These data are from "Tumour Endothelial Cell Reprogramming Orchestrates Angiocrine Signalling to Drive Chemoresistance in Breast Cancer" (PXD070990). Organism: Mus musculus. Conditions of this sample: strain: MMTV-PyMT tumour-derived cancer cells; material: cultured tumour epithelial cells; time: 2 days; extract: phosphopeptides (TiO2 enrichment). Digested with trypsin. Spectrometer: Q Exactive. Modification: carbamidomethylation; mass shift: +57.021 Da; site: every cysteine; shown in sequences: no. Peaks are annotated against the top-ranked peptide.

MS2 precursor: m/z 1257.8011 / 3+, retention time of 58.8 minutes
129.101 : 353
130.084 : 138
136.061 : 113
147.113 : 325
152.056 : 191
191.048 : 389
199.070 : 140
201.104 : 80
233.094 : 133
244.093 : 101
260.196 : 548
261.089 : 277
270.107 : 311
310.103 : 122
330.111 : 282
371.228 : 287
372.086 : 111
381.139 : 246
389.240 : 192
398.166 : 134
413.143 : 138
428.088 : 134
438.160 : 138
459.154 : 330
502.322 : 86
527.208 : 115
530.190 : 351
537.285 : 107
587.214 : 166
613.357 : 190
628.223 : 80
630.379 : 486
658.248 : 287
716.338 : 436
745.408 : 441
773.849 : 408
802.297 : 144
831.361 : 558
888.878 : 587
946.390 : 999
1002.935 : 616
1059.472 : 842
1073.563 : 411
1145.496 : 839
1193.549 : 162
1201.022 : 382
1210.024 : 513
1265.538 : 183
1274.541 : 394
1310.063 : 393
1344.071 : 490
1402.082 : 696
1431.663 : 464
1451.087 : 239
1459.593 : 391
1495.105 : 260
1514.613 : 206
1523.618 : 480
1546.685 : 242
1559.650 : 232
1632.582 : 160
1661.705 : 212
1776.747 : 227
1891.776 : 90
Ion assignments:
  129.101 y1-H2O
  147.113 y1
  233.094 a2
  244.093 internal-NE
  260.196 y2
  261.089 b2
  330.111 b3-H3PO4
  371.228 y3-H2O
  389.240 y3
  428.088 b3
  459.154 b4-H3PO4
  502.322 y4
  530.190 b5-H3PO4
  537.285 y9(2+)
  587.214 b6-H3PO4
  613.357 y5-NH3
  630.379 y5
  658.248 b7-H3PO4
  716.338 y12(2+)
  745.408 y6
  773.849 y13(2+)
  831.361 y14(2+)
  888.878 y15(2+)
  946.390 y16(2+)
  1002.935 y17(2+)
  1059.472 y18(2+)
  1073.563 y9
  1145.496 y20(2+)
  1201.022 y21-H2O(2+)
  1210.024 y21(2+)
  1265.538 y22-H2O(2+)
  1274.541 y22(2+)
  1310.063 y23(2+)
  1402.082 y25-H3PO4(2+)
  1431.663 y12
  1451.087 y25(2+)
  1459.593 y26-H3PO4(2+)
  1495.105 y27-H3PO4(2+)
  1523.618 y28-H3PO4(2+)
  1546.685 y13
  1661.705 y14
  1776.747 y15
  1891.776 y16
Likeliest peptide: MES[+79.9663]EAGADDS[+79.9663]AEEGDLLDDDDNEDRGDDQLELK
Confidence: almost certain
Alternative assignments: none
Precursor mass error: -0.2 ppm
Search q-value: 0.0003
From protein: Heterogeneous nuclear ribonucleoproteins C1/C2 (Hnrnpc, Q9Z204)
Protein's organism: Mus musculus
Measured neutral mass: 3770.381 Da
Order taken from the database: M1-E2, E4-D8, D9-S10, G14-D15, N22-D24, R25-D27